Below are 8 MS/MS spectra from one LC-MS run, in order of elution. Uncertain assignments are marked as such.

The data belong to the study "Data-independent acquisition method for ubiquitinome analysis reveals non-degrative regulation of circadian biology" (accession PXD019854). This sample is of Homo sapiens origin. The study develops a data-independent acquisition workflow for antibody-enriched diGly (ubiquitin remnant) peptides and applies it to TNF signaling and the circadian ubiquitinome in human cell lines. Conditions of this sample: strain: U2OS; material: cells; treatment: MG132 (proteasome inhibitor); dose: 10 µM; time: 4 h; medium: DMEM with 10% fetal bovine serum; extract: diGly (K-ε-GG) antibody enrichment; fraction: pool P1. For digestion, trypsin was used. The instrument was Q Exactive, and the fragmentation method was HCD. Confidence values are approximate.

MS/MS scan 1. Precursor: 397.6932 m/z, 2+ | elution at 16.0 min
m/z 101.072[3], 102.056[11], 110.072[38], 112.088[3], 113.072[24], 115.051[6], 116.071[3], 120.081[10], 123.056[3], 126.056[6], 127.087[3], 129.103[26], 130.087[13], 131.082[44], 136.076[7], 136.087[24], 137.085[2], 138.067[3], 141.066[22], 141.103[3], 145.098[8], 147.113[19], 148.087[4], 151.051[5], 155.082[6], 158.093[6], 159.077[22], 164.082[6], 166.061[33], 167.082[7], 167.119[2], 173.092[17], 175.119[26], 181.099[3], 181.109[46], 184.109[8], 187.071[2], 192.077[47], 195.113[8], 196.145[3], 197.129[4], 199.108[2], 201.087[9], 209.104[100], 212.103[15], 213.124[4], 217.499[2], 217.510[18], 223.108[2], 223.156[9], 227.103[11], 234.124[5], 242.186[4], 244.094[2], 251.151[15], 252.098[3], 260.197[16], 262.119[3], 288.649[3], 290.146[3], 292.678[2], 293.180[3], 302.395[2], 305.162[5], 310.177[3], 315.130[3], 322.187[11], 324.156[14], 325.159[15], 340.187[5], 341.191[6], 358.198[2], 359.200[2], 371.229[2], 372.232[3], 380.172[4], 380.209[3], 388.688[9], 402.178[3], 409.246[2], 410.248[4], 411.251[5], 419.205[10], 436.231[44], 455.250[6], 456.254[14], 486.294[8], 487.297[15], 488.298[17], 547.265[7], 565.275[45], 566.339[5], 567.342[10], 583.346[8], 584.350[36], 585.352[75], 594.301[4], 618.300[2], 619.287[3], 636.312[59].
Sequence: AEGTNFR, 35%
What each peak is:
mz,ion
102.056,Imm-E
112.088,Imm-R-NH3
120.081,Imm-F
158.093,y1-NH3
173.092,a2
175.119,y1
201.087,b2
288.649,y5-H2O++
305.162,y2-NH3
322.187,y2
388.688,precursor-H2O++
419.205,y3-NH3
436.231,y3
594.301,y5

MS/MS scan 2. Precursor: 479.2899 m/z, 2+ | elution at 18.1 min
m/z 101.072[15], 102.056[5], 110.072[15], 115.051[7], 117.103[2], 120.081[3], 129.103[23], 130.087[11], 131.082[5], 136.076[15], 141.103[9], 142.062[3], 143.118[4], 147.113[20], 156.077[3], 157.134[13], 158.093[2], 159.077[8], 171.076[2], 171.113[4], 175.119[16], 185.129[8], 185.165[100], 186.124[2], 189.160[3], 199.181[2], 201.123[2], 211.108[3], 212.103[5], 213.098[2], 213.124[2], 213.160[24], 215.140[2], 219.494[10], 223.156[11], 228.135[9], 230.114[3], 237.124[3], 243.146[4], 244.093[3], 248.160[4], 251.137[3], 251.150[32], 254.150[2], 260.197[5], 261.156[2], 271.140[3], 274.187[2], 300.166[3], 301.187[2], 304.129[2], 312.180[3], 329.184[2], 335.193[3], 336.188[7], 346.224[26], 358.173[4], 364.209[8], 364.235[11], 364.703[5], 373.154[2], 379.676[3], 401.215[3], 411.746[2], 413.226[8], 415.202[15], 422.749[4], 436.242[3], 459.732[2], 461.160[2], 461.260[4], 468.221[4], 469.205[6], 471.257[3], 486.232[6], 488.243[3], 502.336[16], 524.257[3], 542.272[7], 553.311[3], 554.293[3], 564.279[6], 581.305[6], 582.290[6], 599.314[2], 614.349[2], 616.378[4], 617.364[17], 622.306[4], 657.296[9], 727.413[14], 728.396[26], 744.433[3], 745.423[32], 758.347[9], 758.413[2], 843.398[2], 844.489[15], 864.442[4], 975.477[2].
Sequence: IVQDK(+114.04)LK, 95%
What each peak is:
mz,ion
101.072,Imm-Q
129.103,y1-H2O
130.087,y1-NH3
147.113,y1
185.165,a2
213.160,b2
260.197,y2
364.209,y5-H2O++
364.703,y5-NH3++
422.749,y6++
471.257,int(DK(+114.04)L)
486.232,int(QDK(+114.04))
502.336,y3
599.314,int(QDK(+114.04)L)
617.364,y4
727.413,y5-H2O
728.396,y5-NH3
745.423,y5
844.489,y6

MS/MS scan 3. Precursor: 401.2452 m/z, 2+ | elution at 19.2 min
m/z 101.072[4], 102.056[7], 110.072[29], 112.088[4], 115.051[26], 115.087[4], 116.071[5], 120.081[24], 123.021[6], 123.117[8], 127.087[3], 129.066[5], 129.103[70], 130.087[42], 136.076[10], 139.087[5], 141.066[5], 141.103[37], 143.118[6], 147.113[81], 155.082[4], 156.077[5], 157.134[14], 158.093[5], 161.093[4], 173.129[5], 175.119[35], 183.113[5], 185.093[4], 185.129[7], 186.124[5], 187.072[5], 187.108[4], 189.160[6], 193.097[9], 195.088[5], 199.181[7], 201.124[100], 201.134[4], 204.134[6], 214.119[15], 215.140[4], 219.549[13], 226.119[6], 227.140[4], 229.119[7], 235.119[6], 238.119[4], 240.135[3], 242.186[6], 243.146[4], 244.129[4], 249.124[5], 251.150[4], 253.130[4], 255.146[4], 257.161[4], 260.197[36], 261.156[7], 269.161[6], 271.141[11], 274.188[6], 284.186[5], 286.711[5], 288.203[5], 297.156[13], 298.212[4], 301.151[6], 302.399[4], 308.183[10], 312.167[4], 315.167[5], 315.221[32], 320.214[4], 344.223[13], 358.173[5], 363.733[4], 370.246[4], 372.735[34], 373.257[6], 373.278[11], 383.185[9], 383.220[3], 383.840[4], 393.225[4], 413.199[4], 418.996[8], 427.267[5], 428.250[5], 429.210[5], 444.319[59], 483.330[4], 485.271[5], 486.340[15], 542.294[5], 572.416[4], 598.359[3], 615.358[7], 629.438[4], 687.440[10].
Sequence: none found

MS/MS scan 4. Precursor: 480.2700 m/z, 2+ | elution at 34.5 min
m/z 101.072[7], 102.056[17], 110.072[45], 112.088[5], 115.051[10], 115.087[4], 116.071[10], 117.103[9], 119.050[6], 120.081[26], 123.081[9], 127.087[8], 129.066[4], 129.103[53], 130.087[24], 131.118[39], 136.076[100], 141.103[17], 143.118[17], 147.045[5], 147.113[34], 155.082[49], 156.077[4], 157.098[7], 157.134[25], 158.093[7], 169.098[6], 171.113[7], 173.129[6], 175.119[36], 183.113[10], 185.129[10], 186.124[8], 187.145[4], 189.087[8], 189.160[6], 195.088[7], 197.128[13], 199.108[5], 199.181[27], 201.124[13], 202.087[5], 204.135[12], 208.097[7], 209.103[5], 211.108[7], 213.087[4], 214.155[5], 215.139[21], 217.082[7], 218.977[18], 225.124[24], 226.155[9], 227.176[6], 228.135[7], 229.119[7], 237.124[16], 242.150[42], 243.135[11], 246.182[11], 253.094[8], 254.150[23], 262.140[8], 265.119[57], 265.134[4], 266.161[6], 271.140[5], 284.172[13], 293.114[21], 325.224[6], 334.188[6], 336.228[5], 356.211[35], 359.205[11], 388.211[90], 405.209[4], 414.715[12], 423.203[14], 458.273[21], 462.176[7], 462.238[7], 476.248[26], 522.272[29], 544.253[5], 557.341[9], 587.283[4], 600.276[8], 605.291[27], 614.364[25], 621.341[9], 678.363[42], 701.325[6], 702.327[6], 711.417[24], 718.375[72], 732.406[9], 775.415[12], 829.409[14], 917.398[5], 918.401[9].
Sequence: IAPGVVTM(+15.99)R, 85%
What each peak is:
mz,ion
112.088,Imm-R-NH3
157.134,a2
158.093,y1-NH3
175.119,y1
185.129,b2
356.211,y7-CH4SO++
359.205,y3-CH4SO
388.211,y7++
423.203,y3
458.273,y4-CH4SO
522.272,y4
557.341,y5-CH4SO
614.364,y6-CH4SO
621.341,y5
678.363,y6
711.417,y7-CH4SO
775.415,y7

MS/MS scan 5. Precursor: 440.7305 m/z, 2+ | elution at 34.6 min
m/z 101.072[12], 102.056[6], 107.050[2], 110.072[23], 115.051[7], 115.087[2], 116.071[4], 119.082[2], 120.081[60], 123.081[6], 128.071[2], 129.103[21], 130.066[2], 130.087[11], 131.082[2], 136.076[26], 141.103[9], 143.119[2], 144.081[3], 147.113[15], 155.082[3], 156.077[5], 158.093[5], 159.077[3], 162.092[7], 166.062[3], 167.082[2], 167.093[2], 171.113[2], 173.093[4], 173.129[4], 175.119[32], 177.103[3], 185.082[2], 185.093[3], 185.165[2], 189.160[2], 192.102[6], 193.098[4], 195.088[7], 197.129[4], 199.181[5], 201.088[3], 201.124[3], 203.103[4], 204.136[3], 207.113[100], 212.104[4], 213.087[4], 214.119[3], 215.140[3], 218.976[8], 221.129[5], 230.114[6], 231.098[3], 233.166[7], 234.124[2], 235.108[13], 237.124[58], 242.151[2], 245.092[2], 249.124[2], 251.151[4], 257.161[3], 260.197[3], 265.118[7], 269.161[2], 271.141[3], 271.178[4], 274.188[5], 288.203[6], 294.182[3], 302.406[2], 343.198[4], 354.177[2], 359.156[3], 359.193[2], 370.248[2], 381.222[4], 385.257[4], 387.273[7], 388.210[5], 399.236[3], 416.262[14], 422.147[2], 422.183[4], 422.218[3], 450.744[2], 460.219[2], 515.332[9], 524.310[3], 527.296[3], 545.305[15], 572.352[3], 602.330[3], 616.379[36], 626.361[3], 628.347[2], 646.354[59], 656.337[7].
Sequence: SFTEQLR, 80%
What each peak is:
mz,ion
101.072,Imm-Q
102.056,Imm-E
120.081,Imm-F
158.093,y1-NH3
175.119,y1
207.113,a2
235.108,b2
271.178,y2-NH3
288.203,y2
359.156,int(TEQ)
388.210,y6-H2O++
399.236,y3-NH3
416.262,y3
527.296,y4-H2O
545.305,y4
628.347,y5-H2O
646.354,y5

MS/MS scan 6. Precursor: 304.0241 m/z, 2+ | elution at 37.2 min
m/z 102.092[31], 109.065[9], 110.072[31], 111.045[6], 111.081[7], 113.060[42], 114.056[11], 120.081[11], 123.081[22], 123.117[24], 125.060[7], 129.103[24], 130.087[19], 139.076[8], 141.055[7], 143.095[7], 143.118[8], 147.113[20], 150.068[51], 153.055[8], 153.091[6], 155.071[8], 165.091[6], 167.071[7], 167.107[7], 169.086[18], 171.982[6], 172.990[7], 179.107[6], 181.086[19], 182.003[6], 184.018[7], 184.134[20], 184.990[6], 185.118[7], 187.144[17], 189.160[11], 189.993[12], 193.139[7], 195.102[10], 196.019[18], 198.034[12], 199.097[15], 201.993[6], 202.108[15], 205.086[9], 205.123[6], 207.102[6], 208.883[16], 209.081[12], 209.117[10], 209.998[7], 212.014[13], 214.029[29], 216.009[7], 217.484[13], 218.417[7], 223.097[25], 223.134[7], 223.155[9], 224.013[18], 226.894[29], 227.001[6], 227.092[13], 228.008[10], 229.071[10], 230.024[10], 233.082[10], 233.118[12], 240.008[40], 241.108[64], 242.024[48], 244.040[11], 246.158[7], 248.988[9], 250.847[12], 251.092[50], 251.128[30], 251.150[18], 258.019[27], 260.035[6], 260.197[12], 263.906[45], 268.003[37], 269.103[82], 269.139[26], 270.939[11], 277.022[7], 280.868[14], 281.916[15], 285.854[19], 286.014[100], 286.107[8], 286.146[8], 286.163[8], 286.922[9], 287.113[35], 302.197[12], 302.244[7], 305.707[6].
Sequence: unassigned

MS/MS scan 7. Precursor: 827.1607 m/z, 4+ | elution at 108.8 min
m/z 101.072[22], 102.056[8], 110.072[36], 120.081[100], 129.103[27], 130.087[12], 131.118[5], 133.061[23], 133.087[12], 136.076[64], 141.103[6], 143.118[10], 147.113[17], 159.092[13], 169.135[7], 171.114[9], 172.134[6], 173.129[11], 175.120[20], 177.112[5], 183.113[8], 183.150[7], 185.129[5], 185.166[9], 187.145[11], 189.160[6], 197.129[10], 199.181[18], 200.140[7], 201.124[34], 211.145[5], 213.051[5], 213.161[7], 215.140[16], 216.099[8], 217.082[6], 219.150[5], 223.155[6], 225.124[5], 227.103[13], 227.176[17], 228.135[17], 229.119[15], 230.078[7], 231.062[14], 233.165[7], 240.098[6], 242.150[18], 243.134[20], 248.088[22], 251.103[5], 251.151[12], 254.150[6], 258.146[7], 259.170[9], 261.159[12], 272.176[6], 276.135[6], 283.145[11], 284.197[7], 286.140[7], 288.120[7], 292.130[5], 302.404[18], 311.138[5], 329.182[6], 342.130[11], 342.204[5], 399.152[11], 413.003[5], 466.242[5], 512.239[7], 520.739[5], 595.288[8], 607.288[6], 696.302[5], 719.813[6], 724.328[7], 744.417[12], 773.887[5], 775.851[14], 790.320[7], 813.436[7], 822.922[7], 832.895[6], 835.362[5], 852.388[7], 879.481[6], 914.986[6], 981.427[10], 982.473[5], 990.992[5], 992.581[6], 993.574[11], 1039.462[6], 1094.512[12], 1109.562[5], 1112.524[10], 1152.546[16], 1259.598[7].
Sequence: unknown

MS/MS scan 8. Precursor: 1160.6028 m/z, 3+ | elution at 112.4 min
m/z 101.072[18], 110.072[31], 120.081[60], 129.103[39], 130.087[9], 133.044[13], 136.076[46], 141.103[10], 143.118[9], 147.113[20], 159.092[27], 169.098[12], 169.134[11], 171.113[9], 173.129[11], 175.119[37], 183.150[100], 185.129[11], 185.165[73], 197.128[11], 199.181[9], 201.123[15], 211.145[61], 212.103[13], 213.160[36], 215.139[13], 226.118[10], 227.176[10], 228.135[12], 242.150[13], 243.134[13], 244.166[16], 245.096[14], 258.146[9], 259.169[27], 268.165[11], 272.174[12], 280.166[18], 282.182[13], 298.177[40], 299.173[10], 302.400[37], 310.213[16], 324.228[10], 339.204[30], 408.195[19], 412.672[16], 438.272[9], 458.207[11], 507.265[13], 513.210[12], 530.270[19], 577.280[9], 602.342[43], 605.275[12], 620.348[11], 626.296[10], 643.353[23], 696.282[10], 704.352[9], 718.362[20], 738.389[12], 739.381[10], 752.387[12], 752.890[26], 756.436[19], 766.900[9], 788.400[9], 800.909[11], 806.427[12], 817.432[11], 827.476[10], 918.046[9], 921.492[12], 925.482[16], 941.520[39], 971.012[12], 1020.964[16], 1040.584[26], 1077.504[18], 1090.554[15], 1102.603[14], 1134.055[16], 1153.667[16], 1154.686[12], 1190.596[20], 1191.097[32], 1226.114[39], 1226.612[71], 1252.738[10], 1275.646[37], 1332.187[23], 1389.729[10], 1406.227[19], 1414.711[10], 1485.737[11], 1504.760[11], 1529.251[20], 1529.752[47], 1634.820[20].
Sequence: VLPLSC(+57.02)FLVALIIWC(+57.02)YLREESEADQWLR, 99%
What each peak is:
mz,ion
101.072,Imm-Q
120.081,Imm-F
133.044,Imm-C(cam)
136.076,Imm-Y
159.092,Imm-W
175.119,y1
185.165,a2
213.160,b2
280.166,int(PLS-H2O)
298.177,int(PLS)
310.213,b3
324.228,int(LPL)
458.207,int(PLSC(+57.02))
602.342,y4
605.275,int(PLSC(+57.02)F)
718.362,int(PLSC(+57.02)FL)
788.400,y6
817.432,b7
1020.964,y15++
1077.504,y16++
1134.055,y17++
1190.596,y18++
1191.097,y18++ isotope
1226.114,y19++
1226.612,y19++ isotope
1275.646,y20++
1332.187,y21++
1485.737,y23++
1529.251,y24++
1529.752,y24++ isotope